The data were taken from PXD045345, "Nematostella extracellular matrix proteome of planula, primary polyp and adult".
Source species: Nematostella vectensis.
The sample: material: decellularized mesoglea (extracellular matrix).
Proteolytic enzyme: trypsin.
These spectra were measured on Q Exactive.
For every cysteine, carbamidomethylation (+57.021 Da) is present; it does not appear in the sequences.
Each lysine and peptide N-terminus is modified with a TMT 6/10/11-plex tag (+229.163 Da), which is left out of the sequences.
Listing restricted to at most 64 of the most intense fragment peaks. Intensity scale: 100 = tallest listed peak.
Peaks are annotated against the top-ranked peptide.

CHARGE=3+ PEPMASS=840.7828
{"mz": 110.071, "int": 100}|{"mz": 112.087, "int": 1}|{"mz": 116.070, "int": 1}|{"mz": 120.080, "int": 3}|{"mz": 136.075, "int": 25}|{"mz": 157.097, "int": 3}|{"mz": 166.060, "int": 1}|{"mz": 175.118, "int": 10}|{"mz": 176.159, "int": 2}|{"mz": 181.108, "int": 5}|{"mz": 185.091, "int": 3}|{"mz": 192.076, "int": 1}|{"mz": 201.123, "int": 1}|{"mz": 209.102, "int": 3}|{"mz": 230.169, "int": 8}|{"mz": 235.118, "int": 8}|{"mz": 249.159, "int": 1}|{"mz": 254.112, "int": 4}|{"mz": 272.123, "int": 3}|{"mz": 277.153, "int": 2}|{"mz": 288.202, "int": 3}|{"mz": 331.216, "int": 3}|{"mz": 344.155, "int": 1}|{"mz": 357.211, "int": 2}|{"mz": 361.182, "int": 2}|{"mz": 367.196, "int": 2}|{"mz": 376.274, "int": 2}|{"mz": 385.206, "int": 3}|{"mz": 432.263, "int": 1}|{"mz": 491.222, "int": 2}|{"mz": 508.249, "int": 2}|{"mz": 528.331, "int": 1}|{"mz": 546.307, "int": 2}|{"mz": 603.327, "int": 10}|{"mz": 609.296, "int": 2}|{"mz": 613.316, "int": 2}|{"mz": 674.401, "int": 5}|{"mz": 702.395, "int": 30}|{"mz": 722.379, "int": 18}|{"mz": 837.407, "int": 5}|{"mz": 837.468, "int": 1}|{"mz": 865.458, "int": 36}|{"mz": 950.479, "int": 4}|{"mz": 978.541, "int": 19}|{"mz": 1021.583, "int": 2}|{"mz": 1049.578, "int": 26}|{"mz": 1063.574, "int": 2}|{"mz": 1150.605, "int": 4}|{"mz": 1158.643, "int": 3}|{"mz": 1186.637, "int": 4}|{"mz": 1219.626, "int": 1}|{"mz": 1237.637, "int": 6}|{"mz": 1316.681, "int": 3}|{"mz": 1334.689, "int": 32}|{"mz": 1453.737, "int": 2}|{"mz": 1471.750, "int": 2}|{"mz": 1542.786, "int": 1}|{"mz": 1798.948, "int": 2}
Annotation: 175.12 = y1 | 361.18 = y3 | 508.25 = y4 | 609.30 = y5 | 722.38 = y6 | 837.41 = y7 | 1063.57 = y9 | 1150.61 = y10 | 1237.64 = y11 | 1334.69 = y12 | 1471.75 = y13 | 1542.79 = y14 | 331.22 = b1 | 432.26 = b2 | 546.31 = b3 | 603.33 = b4 | 702.40 = b5 | 865.46 = b6 | 978.54 = b7 | 1049.58 = b8 | 1186.64 = b9 | 1798.95 = b15 | 344.16 = y3-17 | 491.22 = y4-17 | 1219.63 = y11-18 | 1316.68 = y12-18 | 1453.74 = y13-18 | 674.40 = a5 | 837.47 = a6 | 1021.58 = a8 | 1158.64 = a9 | 157.10 = internal GV | 181.11 = internal AH-28 | 185.09 = internal PS | 201.12 = internal SL | 209.10 = internal AH | 235.12 = internal HP | 249.16 = internal YL-28 | 254.11 = internal PSS-18 | 272.12 = internal PSS | 277.15 = internal YL | 385.21 = internal PSSL | 613.32 = internal PSSLID | 110.07 = Imm-H | 112.09 = Imm-R-17 | 120.08 = Imm-F | 136.08 = Imm-Y | 230.17 = cleaved tag
ID: TTNGVYLAHPSSLIDLTFGER
How sure: confident
Modifications: only the fixed ones | Chemical formula: C110[13C]4H179N28[15N]O35 | Monoisotopic mass: 2519.3223 Da | Intensity explained: 95% | Cleavages seen: 18 of 20 | Protein match: Uncharacterized protein (NEMVEDRAFT_v1g242212, A7S1K1) | Protein positions: 700-720 | Taxon: Nematostella vectensis